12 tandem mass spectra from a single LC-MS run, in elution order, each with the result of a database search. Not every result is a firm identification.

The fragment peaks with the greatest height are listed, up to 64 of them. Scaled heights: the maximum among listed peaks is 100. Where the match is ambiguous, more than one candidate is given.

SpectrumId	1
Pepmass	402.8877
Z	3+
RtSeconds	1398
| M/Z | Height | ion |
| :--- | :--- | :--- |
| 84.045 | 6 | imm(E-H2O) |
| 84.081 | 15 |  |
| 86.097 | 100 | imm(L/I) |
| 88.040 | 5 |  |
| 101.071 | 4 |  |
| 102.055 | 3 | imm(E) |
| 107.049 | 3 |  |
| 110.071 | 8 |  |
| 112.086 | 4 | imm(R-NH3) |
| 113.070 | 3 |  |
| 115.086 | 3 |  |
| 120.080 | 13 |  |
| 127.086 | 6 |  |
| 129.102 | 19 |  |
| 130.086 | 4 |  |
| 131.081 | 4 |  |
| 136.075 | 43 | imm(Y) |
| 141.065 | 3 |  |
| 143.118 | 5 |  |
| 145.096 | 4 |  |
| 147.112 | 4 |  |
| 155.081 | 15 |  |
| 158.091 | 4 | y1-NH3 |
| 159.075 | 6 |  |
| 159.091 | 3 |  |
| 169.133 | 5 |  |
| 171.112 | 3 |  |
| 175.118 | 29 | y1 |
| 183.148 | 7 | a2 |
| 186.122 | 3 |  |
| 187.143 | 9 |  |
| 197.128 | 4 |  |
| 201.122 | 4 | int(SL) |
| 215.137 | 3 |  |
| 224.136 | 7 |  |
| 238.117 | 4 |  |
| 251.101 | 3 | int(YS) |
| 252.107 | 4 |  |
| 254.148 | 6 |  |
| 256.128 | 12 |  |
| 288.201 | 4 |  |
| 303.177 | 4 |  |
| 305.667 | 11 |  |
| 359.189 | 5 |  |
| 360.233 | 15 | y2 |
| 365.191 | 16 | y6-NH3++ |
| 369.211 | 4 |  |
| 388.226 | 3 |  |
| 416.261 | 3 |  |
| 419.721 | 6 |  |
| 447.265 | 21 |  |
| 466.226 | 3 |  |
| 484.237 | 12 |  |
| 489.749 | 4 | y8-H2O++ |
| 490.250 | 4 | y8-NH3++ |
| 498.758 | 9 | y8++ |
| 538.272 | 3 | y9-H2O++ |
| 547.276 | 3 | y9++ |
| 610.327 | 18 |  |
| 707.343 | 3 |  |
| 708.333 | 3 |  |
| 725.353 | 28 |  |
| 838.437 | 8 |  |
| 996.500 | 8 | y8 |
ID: LPYSGSLEK(cam)R
Assignment confidence: doubtful
Alternatives: none
Observed mass: 1205.641 Da

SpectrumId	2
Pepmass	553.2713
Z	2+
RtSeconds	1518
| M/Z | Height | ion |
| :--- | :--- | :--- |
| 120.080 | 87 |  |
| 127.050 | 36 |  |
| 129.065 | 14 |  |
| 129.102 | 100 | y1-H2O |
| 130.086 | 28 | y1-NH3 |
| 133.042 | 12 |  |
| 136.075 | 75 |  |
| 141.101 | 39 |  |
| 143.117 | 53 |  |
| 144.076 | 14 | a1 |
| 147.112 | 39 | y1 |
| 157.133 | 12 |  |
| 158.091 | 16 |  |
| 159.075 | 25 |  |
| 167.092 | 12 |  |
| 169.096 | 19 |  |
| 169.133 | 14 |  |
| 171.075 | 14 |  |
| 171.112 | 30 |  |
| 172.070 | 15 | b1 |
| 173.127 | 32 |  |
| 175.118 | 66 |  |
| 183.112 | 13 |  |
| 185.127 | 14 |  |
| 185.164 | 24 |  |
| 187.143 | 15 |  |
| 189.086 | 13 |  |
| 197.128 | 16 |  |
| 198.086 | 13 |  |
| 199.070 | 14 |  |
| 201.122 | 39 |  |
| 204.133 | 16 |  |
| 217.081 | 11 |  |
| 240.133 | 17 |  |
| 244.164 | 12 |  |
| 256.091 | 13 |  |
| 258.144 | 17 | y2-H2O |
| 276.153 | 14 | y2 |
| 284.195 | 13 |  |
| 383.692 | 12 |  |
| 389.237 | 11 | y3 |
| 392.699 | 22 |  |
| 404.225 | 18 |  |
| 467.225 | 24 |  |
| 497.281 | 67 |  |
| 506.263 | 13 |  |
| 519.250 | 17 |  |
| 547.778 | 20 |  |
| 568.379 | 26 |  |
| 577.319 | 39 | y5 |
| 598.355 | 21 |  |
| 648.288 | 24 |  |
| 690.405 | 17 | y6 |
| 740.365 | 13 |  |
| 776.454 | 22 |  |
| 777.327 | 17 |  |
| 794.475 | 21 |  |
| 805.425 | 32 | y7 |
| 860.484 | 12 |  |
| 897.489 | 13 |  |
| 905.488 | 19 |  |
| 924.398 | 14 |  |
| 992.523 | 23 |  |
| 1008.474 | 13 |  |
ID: (cam)-NEDISTIEK
Assignment confidence: tentative
Alternatives: none
Observed mass: 1104.528 Da

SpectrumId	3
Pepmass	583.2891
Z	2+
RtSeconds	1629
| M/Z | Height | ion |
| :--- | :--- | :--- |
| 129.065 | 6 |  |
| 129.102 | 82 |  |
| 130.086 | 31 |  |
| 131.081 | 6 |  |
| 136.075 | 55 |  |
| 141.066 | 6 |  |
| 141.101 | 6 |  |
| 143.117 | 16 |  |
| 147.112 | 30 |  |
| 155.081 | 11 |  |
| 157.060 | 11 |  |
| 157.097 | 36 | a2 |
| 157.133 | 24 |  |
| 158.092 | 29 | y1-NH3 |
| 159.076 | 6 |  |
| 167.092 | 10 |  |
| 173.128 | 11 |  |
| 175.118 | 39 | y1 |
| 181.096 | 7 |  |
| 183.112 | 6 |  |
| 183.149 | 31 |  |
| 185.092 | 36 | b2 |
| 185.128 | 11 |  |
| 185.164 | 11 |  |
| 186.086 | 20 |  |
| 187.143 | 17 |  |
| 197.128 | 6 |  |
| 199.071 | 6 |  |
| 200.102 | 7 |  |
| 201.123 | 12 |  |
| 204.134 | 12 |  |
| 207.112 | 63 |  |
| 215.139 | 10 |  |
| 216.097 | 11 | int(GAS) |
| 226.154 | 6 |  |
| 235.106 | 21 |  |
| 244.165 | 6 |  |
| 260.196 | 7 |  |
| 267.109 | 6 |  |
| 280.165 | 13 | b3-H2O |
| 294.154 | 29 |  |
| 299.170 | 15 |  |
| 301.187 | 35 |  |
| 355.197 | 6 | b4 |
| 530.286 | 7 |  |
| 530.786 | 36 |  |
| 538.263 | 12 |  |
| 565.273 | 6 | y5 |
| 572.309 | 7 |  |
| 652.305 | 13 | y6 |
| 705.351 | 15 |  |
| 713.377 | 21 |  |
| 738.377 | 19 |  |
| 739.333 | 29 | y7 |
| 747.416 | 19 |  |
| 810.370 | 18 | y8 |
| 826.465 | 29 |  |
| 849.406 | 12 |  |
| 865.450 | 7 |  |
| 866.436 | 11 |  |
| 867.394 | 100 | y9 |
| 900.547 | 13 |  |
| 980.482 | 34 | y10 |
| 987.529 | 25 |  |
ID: SPIGASSGFGER selected as M+1
Assignment confidence: confident
Alternatives: none
Observed mass: 1164.564 Da (M+1 peak)

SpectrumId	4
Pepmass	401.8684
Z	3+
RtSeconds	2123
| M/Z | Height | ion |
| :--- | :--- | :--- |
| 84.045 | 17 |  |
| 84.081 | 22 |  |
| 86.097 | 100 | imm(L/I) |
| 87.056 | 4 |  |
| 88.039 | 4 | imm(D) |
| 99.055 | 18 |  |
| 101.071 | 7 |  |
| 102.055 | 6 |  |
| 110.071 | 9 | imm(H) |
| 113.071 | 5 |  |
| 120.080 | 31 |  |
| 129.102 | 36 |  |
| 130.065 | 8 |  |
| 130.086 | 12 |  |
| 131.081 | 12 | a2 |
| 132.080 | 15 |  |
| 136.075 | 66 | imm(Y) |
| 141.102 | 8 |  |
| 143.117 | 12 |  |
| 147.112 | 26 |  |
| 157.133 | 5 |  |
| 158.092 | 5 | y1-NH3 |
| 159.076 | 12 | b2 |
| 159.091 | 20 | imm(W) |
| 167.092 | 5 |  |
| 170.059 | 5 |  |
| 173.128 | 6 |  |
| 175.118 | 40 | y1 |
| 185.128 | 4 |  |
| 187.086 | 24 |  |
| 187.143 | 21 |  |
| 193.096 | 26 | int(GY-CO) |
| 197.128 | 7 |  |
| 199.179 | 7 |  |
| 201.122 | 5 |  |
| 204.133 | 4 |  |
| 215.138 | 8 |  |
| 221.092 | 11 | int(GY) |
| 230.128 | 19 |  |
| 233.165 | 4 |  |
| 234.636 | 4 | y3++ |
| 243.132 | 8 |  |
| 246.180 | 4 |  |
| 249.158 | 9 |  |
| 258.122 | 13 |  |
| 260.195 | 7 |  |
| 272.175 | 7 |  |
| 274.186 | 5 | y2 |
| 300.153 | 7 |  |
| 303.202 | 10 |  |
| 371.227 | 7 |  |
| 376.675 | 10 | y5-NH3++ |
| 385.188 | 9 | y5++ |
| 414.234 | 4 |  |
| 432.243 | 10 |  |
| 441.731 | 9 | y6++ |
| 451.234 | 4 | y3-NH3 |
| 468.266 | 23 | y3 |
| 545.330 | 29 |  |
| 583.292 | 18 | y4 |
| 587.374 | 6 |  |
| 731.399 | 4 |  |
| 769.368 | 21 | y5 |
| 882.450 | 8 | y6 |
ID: TGYLWDH(cam)VR
Assignment confidence: fairly confident
Alternatives: none
Observed mass: 1202.583 Da

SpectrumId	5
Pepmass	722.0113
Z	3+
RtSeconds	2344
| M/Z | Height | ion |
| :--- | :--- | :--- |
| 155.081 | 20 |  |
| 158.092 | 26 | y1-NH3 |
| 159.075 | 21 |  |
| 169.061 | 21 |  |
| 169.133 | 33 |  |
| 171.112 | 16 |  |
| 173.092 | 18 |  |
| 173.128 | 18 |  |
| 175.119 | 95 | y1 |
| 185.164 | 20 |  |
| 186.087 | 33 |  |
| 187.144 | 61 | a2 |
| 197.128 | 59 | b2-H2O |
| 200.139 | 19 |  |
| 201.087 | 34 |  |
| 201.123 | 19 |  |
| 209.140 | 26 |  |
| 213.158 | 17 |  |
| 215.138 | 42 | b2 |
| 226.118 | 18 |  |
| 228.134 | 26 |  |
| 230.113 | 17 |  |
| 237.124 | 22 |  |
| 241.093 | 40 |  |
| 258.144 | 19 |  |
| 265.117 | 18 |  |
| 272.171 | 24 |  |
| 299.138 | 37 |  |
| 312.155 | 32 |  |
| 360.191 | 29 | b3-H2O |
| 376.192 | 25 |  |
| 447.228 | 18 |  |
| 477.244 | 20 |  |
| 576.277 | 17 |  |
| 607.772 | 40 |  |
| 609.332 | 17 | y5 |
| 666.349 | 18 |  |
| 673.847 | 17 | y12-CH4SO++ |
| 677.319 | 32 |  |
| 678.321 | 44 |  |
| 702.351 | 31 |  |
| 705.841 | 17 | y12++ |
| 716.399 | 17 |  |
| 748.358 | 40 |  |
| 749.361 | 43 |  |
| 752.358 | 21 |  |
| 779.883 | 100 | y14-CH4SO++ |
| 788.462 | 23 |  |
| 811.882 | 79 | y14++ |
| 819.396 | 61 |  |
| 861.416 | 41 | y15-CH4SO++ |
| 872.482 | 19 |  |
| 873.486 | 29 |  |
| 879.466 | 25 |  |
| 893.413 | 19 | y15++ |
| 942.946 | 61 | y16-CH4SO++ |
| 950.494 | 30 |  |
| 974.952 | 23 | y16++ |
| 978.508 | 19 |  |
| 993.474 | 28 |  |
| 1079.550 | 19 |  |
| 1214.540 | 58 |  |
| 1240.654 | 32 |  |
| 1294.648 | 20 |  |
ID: ITYYPDRPDNM(ox)ATFTSVR selected as M+1
Assignment confidence: fairly confident
Alternatives: none
Observed mass: 2163.012 Da (M+1 peak)

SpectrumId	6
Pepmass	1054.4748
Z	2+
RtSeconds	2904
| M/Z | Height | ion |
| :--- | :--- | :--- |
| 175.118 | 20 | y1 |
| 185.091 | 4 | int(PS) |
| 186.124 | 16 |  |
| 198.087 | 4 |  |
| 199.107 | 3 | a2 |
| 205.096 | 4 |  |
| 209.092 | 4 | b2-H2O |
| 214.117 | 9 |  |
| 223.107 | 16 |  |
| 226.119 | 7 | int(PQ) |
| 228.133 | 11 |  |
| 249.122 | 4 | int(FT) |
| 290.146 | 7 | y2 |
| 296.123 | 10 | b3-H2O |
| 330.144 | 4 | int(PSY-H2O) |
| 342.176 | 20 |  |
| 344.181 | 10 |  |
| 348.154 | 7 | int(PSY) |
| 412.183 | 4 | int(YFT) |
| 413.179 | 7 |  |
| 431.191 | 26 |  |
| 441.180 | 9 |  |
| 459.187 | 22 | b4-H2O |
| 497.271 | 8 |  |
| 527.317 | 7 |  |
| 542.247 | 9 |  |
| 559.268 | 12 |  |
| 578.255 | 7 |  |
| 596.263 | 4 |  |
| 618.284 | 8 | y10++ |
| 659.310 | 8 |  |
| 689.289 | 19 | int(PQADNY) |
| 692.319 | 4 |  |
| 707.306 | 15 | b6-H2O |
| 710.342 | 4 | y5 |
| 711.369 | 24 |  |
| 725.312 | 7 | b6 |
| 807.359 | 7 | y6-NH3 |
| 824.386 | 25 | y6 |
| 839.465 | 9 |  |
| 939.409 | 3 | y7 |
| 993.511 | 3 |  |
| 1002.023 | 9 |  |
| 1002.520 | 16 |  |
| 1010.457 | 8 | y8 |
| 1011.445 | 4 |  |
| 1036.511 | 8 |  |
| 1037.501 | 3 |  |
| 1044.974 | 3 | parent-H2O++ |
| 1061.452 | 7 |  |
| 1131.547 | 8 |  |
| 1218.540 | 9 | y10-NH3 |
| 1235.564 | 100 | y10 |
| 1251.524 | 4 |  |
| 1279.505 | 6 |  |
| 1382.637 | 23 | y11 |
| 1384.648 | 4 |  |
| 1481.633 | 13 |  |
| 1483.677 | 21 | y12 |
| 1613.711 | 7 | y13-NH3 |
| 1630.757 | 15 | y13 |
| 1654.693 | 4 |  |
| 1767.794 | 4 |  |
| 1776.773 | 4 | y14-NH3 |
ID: EPSYFTFPQADNYKEDR selected as M+1
Assignment confidence: confident
Alternatives: none
Observed mass: 2106.935 Da (M+1 peak)

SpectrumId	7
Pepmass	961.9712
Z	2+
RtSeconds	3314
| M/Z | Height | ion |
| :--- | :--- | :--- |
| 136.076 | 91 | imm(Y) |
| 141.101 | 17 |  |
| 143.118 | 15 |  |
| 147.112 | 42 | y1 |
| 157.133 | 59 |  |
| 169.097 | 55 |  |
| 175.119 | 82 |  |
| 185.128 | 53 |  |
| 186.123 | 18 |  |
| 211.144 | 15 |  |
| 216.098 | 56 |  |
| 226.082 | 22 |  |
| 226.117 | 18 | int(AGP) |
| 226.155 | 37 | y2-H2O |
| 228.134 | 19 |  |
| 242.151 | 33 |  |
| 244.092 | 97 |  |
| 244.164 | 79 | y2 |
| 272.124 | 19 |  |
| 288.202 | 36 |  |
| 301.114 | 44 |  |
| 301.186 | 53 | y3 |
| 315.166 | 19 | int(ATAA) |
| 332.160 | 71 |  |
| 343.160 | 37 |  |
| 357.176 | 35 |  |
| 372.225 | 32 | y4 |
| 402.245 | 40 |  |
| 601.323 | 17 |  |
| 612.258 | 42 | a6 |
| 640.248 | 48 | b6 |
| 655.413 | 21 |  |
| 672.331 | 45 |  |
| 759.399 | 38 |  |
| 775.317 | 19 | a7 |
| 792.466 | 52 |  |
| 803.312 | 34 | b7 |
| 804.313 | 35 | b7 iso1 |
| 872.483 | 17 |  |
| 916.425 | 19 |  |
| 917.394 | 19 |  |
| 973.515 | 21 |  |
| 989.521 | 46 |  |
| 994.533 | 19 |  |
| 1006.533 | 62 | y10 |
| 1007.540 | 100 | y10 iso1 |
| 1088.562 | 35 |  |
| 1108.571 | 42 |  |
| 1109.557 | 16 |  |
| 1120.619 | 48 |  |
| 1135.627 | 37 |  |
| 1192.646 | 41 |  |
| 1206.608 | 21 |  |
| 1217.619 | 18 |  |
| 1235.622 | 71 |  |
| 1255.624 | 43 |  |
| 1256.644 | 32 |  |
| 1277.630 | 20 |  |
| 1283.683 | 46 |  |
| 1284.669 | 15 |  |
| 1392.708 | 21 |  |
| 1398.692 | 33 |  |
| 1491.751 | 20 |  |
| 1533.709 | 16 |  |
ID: VDC(cam)AGHYLPFFATAAGPK selected as M+1
Assignment confidence: fairly confident
Alternatives: none
Observed mass: 1921.928 Da (M+1 peak)

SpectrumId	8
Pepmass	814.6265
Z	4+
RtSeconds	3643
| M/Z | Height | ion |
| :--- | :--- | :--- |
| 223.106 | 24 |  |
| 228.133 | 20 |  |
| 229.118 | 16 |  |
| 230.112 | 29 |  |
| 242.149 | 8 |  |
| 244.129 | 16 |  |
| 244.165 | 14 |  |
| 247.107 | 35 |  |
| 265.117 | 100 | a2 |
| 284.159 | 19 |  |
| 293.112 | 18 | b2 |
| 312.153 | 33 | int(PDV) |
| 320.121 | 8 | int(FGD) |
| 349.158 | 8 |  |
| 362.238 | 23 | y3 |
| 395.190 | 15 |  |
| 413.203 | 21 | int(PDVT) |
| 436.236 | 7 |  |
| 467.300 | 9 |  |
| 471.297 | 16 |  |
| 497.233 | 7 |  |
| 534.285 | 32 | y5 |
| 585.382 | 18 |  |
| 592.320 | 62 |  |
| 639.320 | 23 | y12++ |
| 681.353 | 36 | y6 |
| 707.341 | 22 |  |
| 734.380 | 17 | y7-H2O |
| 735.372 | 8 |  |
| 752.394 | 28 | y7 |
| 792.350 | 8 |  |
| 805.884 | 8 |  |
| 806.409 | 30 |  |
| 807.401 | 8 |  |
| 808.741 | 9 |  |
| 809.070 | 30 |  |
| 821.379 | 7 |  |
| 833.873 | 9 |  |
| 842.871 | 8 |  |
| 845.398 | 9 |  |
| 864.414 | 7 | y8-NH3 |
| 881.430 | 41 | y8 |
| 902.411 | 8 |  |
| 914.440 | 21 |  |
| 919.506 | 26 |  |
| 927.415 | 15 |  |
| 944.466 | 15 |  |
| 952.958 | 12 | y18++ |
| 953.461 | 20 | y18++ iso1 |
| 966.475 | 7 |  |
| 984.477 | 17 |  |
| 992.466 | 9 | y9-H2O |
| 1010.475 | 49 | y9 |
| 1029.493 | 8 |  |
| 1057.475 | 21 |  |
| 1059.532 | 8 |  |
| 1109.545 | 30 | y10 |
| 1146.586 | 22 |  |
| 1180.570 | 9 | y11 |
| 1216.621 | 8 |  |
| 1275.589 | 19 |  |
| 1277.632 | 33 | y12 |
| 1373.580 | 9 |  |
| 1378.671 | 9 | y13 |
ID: EYPDVTFC(cam)TVHPGWADTPAVEEAFGDSKK selected as M+2
Assignment confidence: fairly confident
Alternatives: none
Observed mass: 3254.477 Da (M+2 peak)

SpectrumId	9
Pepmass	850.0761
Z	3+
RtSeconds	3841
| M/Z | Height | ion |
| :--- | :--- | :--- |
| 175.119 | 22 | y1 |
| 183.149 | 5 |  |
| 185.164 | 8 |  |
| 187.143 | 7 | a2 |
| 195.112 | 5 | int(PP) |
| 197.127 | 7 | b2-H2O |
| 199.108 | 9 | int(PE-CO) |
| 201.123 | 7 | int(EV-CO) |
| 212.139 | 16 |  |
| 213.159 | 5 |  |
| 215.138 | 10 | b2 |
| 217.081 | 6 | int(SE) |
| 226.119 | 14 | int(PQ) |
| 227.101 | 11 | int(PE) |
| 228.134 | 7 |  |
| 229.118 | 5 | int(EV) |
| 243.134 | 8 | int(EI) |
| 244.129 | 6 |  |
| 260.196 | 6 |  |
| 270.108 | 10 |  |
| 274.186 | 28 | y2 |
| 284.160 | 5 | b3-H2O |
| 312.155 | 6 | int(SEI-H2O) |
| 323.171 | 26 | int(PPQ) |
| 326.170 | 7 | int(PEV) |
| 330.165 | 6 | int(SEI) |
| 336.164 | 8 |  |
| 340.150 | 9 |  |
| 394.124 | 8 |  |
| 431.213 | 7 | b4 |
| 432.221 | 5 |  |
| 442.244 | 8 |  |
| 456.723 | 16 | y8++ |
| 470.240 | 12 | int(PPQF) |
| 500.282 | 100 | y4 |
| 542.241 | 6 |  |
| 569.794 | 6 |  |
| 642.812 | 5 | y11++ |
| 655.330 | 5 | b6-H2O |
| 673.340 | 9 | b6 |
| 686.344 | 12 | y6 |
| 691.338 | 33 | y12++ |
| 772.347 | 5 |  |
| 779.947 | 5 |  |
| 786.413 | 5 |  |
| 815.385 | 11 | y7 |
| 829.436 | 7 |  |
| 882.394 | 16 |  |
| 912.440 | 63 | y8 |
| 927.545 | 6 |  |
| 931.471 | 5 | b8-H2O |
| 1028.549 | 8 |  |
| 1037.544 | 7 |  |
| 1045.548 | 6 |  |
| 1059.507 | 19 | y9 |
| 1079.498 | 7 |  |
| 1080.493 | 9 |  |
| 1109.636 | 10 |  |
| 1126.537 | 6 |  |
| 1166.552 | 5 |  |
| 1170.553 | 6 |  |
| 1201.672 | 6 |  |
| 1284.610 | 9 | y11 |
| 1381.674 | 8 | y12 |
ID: LTSEIELYGC(cam)PPQFPEADPEVR selected as M+1
Assignment confidence: confident
Alternatives: none
Observed mass: 2547.206 Da (M+1 peak)

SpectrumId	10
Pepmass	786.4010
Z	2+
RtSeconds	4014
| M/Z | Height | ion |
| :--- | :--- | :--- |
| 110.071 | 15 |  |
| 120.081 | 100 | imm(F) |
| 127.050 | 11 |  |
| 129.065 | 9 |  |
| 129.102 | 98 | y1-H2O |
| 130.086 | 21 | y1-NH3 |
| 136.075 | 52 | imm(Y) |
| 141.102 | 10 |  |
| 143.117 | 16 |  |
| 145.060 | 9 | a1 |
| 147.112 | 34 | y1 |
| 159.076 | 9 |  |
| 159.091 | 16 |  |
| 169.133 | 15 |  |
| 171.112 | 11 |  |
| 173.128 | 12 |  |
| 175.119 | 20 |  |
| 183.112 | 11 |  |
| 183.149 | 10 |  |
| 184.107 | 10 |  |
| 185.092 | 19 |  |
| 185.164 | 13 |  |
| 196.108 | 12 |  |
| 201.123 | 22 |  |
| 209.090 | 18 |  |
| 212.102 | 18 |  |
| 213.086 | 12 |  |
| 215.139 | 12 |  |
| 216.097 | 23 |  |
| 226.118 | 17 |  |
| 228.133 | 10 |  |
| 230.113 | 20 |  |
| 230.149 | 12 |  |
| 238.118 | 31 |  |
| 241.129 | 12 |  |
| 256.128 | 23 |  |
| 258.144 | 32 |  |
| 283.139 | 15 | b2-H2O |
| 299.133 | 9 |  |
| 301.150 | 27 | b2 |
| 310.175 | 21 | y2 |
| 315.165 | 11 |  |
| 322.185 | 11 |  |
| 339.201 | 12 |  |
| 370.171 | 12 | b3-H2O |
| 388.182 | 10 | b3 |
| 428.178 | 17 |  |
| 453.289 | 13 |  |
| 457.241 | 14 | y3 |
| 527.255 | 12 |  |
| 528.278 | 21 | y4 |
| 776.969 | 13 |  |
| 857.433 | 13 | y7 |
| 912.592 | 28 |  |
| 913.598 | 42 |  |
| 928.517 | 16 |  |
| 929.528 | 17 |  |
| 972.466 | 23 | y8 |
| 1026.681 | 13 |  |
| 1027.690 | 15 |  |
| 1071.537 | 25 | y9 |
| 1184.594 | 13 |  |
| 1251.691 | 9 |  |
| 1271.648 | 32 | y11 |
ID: (cam)-DKSLVDSLEAFYK
Assignment confidence: tentative
Alternatives: D(cam)KSLVDSLEAFYK (doubtful); DK(cam)SLVDSLEAFYK (doubtful)
Observed mass: 1570.787 Da

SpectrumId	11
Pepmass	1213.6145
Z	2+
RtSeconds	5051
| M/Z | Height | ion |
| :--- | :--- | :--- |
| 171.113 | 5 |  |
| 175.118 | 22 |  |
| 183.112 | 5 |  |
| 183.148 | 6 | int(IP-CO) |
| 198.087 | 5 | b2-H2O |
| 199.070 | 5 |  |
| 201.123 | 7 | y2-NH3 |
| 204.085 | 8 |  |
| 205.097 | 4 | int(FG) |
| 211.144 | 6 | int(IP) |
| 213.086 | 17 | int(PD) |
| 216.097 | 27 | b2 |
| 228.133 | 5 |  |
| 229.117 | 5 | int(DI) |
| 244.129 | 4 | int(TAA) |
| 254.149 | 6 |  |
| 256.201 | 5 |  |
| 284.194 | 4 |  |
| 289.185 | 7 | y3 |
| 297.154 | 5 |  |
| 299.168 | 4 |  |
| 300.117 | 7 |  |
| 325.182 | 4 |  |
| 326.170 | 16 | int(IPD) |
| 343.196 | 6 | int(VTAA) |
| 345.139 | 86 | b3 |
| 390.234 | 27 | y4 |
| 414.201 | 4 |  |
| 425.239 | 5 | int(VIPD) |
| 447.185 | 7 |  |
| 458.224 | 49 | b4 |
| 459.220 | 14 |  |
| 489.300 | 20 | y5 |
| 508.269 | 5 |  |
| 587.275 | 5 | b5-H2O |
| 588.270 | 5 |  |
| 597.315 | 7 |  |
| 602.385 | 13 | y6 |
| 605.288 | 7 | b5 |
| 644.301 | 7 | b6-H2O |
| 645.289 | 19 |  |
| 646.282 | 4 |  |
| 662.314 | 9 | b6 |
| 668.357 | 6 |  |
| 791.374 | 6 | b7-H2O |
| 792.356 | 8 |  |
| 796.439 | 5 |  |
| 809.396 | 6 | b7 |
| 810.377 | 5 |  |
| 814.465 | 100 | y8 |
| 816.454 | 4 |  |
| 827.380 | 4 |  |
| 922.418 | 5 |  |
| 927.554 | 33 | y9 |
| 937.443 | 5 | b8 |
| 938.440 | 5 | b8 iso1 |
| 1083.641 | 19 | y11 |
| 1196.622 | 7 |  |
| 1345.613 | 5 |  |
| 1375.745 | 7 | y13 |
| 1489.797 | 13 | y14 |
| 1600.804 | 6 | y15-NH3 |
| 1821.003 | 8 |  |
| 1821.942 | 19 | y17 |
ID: (cam)-TGELFGFQNYEGVIPDIVTAAK
Assignment confidence: leaning
Alternatives: none
Observed mass: 2425.214 Da

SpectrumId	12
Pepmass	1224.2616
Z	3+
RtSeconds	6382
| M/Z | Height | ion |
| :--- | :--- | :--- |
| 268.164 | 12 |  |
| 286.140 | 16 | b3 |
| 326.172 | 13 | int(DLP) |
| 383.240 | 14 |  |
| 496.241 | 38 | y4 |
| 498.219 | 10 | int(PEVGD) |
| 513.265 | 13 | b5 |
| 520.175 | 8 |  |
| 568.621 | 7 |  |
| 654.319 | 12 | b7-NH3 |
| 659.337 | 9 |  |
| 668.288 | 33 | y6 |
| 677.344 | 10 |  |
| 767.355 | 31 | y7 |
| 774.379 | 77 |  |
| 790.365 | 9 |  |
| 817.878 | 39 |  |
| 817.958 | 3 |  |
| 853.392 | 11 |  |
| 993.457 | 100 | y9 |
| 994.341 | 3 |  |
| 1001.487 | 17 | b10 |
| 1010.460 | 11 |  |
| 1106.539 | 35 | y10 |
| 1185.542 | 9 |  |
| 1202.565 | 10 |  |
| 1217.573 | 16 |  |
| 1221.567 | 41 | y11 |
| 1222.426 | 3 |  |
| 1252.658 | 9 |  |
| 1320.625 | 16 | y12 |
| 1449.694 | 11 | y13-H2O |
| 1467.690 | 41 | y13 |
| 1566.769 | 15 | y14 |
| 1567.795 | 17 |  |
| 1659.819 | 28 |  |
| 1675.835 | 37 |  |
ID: VEGNIGTC(cam)GITDFAQAALGDIVFVDLPEVGDSFDK selected as M+1
Assignment confidence: fairly confident
Alternatives: none
Observed mass: 3669.763 Da (M+1 peak)

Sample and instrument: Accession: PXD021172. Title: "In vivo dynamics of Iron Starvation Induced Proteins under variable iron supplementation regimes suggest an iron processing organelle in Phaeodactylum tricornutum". Taxonomy: Phaeodactylum tricornutum. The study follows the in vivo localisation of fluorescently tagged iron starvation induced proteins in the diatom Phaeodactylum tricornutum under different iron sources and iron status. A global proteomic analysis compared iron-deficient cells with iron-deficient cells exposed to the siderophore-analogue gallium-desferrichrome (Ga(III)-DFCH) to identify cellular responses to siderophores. Experimental condition: material: cells. Proteolytic enzyme: trypsin. What were the spectra measured on? Q Exactive Plus.